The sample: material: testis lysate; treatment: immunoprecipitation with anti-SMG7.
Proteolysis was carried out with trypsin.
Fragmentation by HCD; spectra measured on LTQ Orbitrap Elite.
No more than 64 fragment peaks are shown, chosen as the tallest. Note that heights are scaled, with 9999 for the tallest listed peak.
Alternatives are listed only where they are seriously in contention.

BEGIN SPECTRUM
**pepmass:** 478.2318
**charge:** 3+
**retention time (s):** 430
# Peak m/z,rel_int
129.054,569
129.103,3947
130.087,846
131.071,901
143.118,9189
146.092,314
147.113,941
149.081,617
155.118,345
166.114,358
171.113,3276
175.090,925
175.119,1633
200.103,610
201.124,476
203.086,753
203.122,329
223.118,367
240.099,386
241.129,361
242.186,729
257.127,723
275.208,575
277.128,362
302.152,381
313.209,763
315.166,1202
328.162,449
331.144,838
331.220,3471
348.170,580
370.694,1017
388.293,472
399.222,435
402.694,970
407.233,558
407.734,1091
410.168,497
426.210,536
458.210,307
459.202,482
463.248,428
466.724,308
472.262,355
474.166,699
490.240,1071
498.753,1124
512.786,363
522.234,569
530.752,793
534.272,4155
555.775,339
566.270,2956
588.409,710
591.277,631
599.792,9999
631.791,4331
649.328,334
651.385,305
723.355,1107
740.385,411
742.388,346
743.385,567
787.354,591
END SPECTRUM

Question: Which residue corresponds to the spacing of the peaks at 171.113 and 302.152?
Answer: The distance between the peaks is 131.039, which fits the residue mass of methionine (M), 131.040.

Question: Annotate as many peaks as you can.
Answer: 143.12 (a2), 166.11 (y2++), 171.11 (b2), 175.12 (y1), 302.15 (b3), 313.21 (y2-H2O), 328.16 (internal AQQ), 331.14 (internal MAQ), 331.22 (y2), 370.69 (y6-CH4SO++), 402.69 (y6++), 458.21 (y7-NH3++), 459.20 (internal MAQQ), 466.72 (y7++), 474.17 (internal PNM[+15.9949]D), 498.75 (y8-CH4SO++), 522.23 (y8-NH3++), 530.75 (y8++), 534.27 (y9-CH4SO++), 566.27 (y9++), 599.79 (y10-CH4SO++), 631.79 (y10++), 740.39 (y6-CH4SO), 787.35 (y6-NH3)

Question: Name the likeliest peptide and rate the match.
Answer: AVMAQQPNM[+15.9949]DRR, very high